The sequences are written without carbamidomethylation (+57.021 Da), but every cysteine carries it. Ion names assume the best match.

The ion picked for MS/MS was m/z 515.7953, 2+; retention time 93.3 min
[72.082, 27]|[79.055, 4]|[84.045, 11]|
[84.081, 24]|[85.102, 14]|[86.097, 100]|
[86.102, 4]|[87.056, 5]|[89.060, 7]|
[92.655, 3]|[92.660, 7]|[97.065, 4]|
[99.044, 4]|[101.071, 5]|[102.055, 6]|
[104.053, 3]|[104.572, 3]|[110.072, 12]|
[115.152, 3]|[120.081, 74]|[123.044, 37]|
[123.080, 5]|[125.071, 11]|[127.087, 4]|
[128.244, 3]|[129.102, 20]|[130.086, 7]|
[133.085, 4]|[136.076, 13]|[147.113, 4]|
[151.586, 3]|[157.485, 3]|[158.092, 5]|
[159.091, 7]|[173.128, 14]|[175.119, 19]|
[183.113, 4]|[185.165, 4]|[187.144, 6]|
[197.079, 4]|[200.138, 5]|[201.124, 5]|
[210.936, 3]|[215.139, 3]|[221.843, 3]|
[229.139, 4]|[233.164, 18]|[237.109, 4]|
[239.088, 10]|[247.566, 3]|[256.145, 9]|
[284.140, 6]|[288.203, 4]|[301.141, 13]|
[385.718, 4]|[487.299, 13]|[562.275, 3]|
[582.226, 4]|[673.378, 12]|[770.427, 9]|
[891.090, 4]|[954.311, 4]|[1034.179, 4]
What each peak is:
* 84.045 = imm. Q-NH3
* 86.097 = imm. L/I
* 101.071 = imm. Q
* 120.081 = imm. F
* 158.092 = y1-NH3
* 159.091 = imm. W
* 175.119 = y1
* 233.164 = a2
* 256.145 = int PW-CO
* 284.140 = int PW
* 288.203 = y2
* 385.718 = y6(2+)
* 487.299 = y4
* 673.378 = y5
* 770.427 = y6
Rank 1: LFPWAQIR
Probability: 98%
Modifications: none | Elemental formula: C51H75N13O10 | Share of listed intensity explained: 46% | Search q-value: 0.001 | Order not shown by the fragments: L1-F2, A5-Q6

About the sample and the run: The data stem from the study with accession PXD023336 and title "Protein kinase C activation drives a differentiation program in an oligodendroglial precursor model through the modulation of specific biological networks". Sample: Homo sapiens. Recorded for this sample: strain: MO3.13 oligodendroglial cell line; material: cells; treatment: untreated control; medium: DMEM high glucose with 10% FBS. The proteins underwent trypsin digestion. Fragmentation by HCD; spectra measured on Q Exactive.